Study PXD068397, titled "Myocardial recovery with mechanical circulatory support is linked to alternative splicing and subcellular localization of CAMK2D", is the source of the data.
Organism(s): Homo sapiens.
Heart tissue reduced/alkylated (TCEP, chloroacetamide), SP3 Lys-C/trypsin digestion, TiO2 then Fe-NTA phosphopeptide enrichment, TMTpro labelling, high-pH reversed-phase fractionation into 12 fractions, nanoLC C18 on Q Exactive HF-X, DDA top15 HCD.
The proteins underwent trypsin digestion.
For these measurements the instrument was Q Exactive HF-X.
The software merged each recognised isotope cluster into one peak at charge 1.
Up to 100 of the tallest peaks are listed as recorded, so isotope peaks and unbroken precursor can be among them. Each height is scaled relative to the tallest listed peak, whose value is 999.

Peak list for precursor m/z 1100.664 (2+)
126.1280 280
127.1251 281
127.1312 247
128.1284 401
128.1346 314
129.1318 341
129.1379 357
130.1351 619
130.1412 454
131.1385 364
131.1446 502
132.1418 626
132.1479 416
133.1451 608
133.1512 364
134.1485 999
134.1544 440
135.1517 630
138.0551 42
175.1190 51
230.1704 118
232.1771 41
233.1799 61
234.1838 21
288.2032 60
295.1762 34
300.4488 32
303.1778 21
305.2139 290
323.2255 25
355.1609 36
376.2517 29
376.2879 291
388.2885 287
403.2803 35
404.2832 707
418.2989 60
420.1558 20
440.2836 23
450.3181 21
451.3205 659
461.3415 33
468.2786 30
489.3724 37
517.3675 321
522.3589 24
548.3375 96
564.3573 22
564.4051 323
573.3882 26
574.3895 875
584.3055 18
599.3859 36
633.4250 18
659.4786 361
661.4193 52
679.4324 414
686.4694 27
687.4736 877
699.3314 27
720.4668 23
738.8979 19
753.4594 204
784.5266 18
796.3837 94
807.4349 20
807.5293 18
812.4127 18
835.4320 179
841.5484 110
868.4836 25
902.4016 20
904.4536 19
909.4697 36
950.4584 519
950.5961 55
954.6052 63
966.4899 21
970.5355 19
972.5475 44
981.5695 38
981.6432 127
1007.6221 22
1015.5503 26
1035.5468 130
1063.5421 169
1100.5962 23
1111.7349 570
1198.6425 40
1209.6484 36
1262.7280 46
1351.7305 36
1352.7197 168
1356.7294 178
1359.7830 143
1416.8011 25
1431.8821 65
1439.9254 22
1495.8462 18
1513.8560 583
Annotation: 451.3205 y1 | 564.4051 y2 | 679.4324 y3 | 1111.7349 y4 | 1262.7280 y5 | 1359.7830 y6 | 1416.8011 y7 | 1513.8560 y8 | 404.2832 b1 | 517.3675 b2 | 574.3895 b3 | 687.4736 b4 | 784.5266 b5 | 841.5484 b6 | 661.4193 y3-18 | 1495.8462 y8-18 | 376.2879 a1 | 489.3724 a2 | 659.4786 a4 | 548.3375 K[TMTpro]D internal | 584.3055 C[Trioxidation]K[TMTpro] internal | 699.3314 C[Trioxidation]K[TMTpro]D internal | 796.3837 PC[Trioxidation]K[TMTpro]D internal | 812.4127 C[Trioxidation]K[TMTpro]DI internal | 835.4320 PGPC[Trioxidation]K[TMTpro] internal | 909.4697 PC[Trioxidation]K[TMTpro]DI internal | 950.4584 PGPC[Trioxidation]K[TMTpro]D internal | 305.2139 cleaved tag | 126.1280 reporter ion | 127.1251 reporter ion | 127.1312 reporter ion | 128.1284 reporter ion | 128.1346 reporter ion | 129.1318 reporter ion | 129.1379 reporter ion | 130.1351 reporter ion | 130.1412 reporter ion | 131.1385 reporter ion | 131.1446 reporter ion | 132.1418 reporter ion | 132.1479 reporter ion | 133.1451 reporter ion | 133.1512 reporter ion | 134.1485 reporter ion | 134.1544 reporter ion | 135.1517 reporter ion
Leading candidate: [TMTpro]-VIGLPGPC[Trioxidation]K[TMTpro]DIK[TMTpro] (0.90)
Elemental formula: C80[13C]21H173N17[15N]6O27S; Theoretical neutral mass: 2199.3119 Da; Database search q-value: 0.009; Source protein: Titin (TTN, Q8WZ42); Residues: 15403-15414; Species: Homo sapiens; Precursor neutral mass: 2199.313 Da; Order not shown by the fragments: none